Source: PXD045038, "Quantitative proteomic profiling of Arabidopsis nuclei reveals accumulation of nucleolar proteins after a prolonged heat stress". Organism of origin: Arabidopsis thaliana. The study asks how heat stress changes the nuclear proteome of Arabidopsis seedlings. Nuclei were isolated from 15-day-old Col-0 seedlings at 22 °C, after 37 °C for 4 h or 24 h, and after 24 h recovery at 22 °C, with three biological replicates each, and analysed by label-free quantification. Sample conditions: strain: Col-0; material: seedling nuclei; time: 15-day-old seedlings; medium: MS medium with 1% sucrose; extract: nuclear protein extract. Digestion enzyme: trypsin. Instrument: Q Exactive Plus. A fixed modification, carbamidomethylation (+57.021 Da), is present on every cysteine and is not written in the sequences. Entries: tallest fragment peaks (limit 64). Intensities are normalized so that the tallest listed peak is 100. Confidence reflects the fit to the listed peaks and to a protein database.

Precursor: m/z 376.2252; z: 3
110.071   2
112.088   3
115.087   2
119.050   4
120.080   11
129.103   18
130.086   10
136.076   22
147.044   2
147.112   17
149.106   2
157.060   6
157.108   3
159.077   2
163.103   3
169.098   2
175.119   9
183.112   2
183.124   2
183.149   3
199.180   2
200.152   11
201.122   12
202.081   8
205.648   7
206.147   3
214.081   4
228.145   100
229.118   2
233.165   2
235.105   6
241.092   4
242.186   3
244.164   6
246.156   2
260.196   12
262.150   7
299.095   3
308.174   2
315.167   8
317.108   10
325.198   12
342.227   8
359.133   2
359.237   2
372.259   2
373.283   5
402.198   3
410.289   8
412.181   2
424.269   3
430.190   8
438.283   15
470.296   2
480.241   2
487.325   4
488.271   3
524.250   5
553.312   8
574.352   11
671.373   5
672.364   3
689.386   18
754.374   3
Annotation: y1 at 147.11, y2 at 260.20, y3 at 373.28, y4 at 487.33, y4^2 at 244.16, y5 at 574.35, y6 at 689.39, b2 at 228.15, b3 at 325.20, b3^2 at 163.10, b4 at 438.28, b5 at 553.31, b7 at 754.37, y1-18 at 129.10, y1-17 at 130.09, y2-18 at 242.19, y4-17 at 470.30, y6-18 at 671.37, y6-17 at 672.36, b3-17 at 308.17, a2 at 200.15, a4 at 410.29, int AP at 169.10, int ID-28 at 201.12, int SN at 202.08, int ID at 229.12, int DSN-18 at 299.10, int SNL at 315.17, int DSN at 317.11, int IDSN at 430.19, imm R-17 at 112.09
Shortlist:
  RAPIDSNLLK (99%)
Precursor mass error: +2.8 ppm
Cleavages seen: 8 of 9
Observed mass: 1125.654 Da
Stretches of unproven order: R1-A2